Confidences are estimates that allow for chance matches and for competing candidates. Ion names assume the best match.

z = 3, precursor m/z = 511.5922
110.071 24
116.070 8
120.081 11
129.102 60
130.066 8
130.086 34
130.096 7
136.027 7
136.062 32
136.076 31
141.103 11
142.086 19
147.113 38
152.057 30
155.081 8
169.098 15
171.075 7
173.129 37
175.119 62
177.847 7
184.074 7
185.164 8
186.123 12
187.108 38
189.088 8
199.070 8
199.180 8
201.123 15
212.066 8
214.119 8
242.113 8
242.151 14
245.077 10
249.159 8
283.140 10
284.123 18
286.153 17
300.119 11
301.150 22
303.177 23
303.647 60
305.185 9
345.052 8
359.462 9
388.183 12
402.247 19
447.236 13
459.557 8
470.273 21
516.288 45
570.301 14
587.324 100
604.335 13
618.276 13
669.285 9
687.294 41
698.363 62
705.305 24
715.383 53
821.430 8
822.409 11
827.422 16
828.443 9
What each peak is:
175.12 → y1
303.18 → y2
402.25 → y3
516.29 → y4
587.32 → y5
715.38 → y6
301.15 → b2
388.18 → b3
618.28 → b5
705.31 → b6
286.15 → y2-NH3
570.30 → y5-NH3
698.36 → y6-NH3
283.14 → b2-H2O
284.12 → b2-NH3
687.29 → b6-H2O
171.08 → int(ST-H2O)
173.13 → int(SL-CO)
186.12 → int(NV-CO)
189.09 → int(ST)
201.12 → int(SL)
214.12 → int(NV)
242.15 → int(LQ)
Putative peptide: NK[Carboxymethyl]STESLQANVQR
Posterior probability: 0.75

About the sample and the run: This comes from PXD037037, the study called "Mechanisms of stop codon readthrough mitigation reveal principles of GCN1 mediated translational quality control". Organisms in this study: Caenorhabditis elegans and Homo sapiens. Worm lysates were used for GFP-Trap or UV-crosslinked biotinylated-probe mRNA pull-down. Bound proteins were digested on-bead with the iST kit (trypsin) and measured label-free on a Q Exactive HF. Proteolysis was carried out with trypsin. MS instrument: Q Exactive HF | fragmentation: HCD.